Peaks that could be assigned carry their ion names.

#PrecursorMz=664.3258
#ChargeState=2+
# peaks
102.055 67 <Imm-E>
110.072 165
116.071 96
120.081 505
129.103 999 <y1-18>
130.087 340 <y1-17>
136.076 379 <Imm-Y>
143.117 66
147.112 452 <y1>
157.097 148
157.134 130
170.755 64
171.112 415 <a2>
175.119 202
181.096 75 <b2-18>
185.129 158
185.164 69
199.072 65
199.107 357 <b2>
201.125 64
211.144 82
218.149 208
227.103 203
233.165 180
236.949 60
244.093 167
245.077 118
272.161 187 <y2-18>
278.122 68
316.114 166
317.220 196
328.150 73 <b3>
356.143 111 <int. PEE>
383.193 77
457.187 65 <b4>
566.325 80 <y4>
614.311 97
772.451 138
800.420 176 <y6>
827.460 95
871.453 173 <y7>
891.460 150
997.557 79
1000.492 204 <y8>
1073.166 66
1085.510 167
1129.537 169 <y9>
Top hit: TPEEAYAYLE[Methyl]K (confidence 90%)
Elemental formula: C61H90N12O21
Intensity explained: 52%
Backbone bonds with an ion: 6 of 10
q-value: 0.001
Protein match: Aspartyl/glutamyl-tRNA(Asn/Gln) amidotransferase subunit B (gatB, O30509)
Species: Bacillus subtilis
Residues whose order the peaks leave open: T1-P2, Y6-A7, Y8-E10

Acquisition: Sample organism: Bacillus subtilis subsp. subtilis str. 168. Peptides were generated by digestion with trypsin. Which instrument? Q Exactive.